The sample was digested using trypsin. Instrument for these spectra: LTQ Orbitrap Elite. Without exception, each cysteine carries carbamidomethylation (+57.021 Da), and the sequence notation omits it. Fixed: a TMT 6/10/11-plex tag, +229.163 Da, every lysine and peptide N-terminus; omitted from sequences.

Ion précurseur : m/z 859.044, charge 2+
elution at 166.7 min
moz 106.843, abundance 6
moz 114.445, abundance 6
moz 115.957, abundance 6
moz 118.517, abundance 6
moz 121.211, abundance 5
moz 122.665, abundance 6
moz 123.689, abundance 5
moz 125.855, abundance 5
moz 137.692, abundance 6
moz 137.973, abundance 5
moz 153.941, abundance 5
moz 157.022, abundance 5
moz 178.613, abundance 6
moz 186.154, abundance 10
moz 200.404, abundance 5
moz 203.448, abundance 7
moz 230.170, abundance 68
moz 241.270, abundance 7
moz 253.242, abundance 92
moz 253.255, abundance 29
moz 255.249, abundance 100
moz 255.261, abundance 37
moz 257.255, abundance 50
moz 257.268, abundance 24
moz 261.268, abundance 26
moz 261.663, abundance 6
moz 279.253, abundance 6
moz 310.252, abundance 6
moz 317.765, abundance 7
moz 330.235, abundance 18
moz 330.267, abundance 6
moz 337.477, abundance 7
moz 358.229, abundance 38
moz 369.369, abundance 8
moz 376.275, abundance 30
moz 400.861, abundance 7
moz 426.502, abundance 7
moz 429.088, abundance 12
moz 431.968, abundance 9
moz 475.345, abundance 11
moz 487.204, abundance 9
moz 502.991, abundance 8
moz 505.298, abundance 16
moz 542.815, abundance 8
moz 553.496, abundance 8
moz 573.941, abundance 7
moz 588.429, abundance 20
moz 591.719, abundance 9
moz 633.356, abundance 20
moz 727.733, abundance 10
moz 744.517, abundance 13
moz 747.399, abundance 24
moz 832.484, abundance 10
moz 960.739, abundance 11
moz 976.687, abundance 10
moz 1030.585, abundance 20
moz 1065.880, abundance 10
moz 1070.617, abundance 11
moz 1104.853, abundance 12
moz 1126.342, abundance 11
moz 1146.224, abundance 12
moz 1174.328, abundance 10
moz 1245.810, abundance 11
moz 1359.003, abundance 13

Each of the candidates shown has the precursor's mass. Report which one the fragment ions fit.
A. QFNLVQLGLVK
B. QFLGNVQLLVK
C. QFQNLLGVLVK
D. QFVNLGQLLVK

C.

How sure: 0.99
Peak identities: 230.170 whole tag; 330.235 a1; 358.229 b1; 376.275 y1; 475.345 y2; 505.298 b2; 588.429 y3; 633.356 b3; 744.517 y5; 747.399 b4; 1030.585 b7